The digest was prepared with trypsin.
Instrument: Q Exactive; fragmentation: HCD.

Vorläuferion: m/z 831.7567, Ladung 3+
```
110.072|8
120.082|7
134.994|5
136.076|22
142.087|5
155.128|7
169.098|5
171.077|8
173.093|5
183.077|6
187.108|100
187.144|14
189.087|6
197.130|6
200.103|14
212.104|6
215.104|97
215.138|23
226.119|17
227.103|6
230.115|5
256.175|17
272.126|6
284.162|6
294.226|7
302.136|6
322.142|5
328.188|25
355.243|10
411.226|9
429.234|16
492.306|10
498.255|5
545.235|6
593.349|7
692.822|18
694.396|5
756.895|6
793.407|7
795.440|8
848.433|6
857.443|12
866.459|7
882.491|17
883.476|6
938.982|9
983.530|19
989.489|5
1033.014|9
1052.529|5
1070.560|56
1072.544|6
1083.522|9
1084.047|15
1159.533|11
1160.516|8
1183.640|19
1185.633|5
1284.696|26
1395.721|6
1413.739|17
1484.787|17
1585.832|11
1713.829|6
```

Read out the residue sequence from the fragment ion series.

The 3+ precursor ion, m/z 831.7567, has neutral mass 2492.248 Da.

y-ion series, C-terminus onward, starting at 19.018 (water plus a proton):
y1 155.128: +136.110 = K(+8.01)
y2 256.175: +101.047 = T
y3 355.243: +99.068 = V
y4 492.306: +137.063 = H
y5 593.349: +101.043 = T
y6 694.396: +101.047 = T
y7 795.440: +101.044 = T
y8 882.491: +87.051 = S
y9 983.530: +101.039 = T
y10 1070.560: +87.030 = S
y11 1183.640: +113.080 = L/I
y12 1284.696: +101.056 = T
y13 1413.739: +129.043 = E
y14 1484.787: +71.048 = A
y15 1585.832: +101.045 = T
Last y ion to whole peptide (MH+): 907.42 = an unresolved gap

b ladder as read from the N-terminus, with a proton (1.007) as the base:
b2 215.104: +214.097 = possibly D + V (order not shown)
b3 328.188: +113.084 = L/I
b4 429.234: +101.046 = T

Given the precursor mass, the b ion at 429.234 and the y ion at 1585.832 break bonds that are 479.20 apart: an unresolved gap

Sequence with mass gaps: [gap 214.097]LT[gap 479.20]TAETLSTSTTTHVTK[Label:13C(6)15N(2)]. I and L are not distinguished.

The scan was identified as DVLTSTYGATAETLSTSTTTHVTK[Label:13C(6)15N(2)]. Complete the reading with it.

DV accounts for the 214.097 gap (calc. 214.095).
STYGA accounts for the 479.20 gap (calc. 479.202).
Calculated mass 2492.237 Da; observed 2492.248 Da.

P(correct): 99%
Labelled peaks: 110.07 (imm H) | 136.08 (imm Y) | 155.13 (y1) | 171.08 (TS-H2O internal) | 173.09 (AT internal) | 187.11 (a2) | 187.14 (LT-CO internal) | 189.09 (TS internal) | 197.13 (LT-H2O internal) | 212.10 (GAT-H2O internal) | 215.10 (b2) | 215.14 (LT internal) | 230.12 (GAT internal) | 256.18 (y2) | 302.14 (TAE internal) | 322.14 (TYG internal) | 328.19 (b3) | 355.24 (y3) | 411.23 (b4-H2O) | 429.23 (b4) | 492.31 (y4) | 498.26 (b5-H2O) | 593.35 (y5) | 694.40 (y6) | 793.41 (y15++) | 795.44 (y7) | 848.43 (y17-H2O++) | 857.44 (y17++) | 882.49 (y8) | 938.98 (y18++) | 983.53 (y9) | 989.49 (y19++) | 1033.01 (y20++) | 1052.53 (y10-H2O) | 1070.56 (y10) | 1083.52 (y21++) | 1183.64 (y11) | 1284.70 (y12) | 1395.72 (y13-H2O) | 1413.74 (y13) | 1484.79 (y14) | 1585.83 (y15)